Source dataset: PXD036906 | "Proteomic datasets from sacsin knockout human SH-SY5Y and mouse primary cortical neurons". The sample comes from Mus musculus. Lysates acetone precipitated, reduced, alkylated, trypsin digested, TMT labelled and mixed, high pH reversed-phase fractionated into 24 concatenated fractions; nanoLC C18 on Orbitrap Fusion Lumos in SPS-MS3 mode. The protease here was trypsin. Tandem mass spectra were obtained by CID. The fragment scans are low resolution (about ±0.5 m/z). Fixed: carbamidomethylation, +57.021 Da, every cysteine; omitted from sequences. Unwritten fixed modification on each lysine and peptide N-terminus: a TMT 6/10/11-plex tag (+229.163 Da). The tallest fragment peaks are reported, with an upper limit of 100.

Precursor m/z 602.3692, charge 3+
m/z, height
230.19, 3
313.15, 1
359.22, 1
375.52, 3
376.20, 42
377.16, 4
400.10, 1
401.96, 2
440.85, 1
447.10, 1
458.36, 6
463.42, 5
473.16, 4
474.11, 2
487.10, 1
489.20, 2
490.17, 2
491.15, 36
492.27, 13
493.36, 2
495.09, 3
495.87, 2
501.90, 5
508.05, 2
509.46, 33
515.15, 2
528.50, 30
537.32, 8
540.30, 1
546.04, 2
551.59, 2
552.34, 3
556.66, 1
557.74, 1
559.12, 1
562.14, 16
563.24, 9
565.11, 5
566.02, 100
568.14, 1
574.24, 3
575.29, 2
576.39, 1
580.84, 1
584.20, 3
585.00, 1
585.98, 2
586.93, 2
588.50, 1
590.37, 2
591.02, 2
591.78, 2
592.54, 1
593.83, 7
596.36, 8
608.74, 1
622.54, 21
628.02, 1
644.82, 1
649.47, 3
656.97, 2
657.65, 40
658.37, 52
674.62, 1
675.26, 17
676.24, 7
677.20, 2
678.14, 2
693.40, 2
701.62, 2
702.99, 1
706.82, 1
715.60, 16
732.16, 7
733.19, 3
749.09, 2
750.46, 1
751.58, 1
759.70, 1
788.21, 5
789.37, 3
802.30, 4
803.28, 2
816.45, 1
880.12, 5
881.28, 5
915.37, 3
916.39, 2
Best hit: NFVLVLSAGALDK
Assignment confidence: confident, 98%
Could also be: nothing close
Modified residues: only the fixed ones
Precursor mass error: -0.4 ppm
Matched intensity: 53%
Cleavages seen: 6 of 12
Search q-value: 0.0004
Protein match: NAD(+) hydrolase SARM1 (Sarm1, Q6PDS3)
Organism: Mus musculus
Order not shown by the fragments: N1-V3, L4-V5, S7-A8, A10-D12
Peaks accounted for: 376.20 is y(1)+, 675.26 is y(4)+, 590.37 is b(3)+, 802.30 is b(5)+, 915.37 is b(6)+, 537.32 is b(8)++, 566.02 is b(9)++, 715.60 is b(12)++, 528.50 is b(8)-H2O++, 562.14 is a(3)+, 491.15 is y(2)+ or b(2)+, 657.65 is y(11)++ or b(11)++, 377.16 is y(1)+ isotope, 676.24 is y(4)+ isotope, 916.39 is b(6)+ isotope